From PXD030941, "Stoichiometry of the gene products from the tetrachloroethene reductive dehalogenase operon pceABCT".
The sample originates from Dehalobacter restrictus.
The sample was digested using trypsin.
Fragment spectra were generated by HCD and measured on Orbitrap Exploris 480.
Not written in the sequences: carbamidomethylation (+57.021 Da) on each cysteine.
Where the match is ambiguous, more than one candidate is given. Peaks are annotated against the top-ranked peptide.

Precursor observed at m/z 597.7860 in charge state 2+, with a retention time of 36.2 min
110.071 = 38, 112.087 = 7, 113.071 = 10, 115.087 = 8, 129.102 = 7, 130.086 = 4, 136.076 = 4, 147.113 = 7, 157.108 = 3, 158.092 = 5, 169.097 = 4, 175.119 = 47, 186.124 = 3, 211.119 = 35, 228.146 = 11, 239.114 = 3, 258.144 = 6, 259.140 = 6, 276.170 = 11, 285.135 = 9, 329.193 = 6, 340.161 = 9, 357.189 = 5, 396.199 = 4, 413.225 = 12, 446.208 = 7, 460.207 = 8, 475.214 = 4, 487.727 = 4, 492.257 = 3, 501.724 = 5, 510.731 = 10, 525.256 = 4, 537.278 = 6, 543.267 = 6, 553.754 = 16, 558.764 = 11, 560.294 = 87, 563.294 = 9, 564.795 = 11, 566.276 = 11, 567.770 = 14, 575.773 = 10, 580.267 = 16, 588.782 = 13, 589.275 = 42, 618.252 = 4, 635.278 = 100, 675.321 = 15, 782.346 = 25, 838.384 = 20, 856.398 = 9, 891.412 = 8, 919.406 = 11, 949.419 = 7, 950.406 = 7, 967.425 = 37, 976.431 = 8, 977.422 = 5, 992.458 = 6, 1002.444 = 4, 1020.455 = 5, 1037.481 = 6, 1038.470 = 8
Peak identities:
175.119,y1
276.170,y2
413.225,y3
560.294,y4
675.321,y5
838.384,y6
967.425,y7
228.146,b2
357.189,b3
635.278,b5
782.346,b6
919.406,b7
460.207,b7^2
1020.455,b8
510.731,b8^2
157.108,y1-18
158.092,y1-17
259.140,y2-17
396.199,y3-17
543.267,y4-17
949.419,y7-18
950.406,y7-17
475.214,y7-18^2
553.754,y8-17^2
211.119,b2-17
340.161,b3-17
618.252,b5-17
1002.444,b8-18
501.724,b8-18^2
329.193,a3
891.412,a7
992.458,a8
588.782,prec-18^2
589.275,prec-17^2
239.114,int(HT)
285.135,int(FH)
110.071,H immonium
112.087,R-17 immonium
136.076,Y immonium
Sequences that fit:
* AREYDFHTR (very high, 99%)
PTMs: none; Formula: C52H75N17O16; Theoretical neutral mass: 1193.5578 Da; Intensity explained: 77%; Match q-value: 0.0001; Species: Dehalobacter restrictus; Precursor neutral mass: 1193.557 Da